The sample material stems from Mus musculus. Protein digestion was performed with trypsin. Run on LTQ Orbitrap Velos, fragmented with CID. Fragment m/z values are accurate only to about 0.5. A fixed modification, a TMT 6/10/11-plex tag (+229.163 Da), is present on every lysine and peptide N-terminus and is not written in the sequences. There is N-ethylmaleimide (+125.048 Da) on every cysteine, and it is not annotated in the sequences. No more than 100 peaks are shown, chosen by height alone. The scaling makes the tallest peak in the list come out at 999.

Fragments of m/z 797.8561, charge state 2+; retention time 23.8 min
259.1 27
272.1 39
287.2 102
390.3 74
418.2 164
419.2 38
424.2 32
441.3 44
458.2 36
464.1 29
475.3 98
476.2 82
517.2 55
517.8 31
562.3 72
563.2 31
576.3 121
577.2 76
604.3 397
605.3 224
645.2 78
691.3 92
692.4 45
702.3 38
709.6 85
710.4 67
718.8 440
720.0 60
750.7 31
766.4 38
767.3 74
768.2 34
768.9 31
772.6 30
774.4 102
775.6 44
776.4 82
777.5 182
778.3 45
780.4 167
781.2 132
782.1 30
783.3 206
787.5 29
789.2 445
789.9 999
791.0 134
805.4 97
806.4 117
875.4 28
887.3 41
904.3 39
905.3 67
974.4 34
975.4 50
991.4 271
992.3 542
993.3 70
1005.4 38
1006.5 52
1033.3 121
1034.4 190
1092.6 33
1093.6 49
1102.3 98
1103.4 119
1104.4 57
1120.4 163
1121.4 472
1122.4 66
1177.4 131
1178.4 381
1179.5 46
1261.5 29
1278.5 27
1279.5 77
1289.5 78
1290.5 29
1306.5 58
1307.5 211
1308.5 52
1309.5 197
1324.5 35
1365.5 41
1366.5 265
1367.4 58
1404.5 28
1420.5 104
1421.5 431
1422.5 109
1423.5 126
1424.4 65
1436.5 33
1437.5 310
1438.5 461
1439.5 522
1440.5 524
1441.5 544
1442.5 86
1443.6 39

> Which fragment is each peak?
  562.3 y4
  904.3 y6
  991.4 y7
  1177.4 y9
  287.2 b1
  418.2 b2
  604.3 b4
  691.3 b5
  805.4 b6
  1033.3 b7
  1306.5 b9
  1420.5 b10
  272.1 y2-NH3
  887.3 y6-NH3
  974.4 y7-NH3
  1289.5 b9-NH3
  259.1 a1
  390.3 a2
  576.3 a4
  1005.4 a7
  1278.5 a9
  475.3 b3 or y3
  1102.3 b8-H2O or y8-H2O
  1103.4 b8-NH3 or y8-NH3
  1120.4 y8 or b8
  789.2 precursor-H2O^2+
  419.2 b2 isotope
  563.2 y4 isotope
  692.4 b5 isotope

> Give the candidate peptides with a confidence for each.
GMGESNCSWNR, 99%

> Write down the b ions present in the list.
b1, b2, b4, b5, b6, b7, b9 and b10.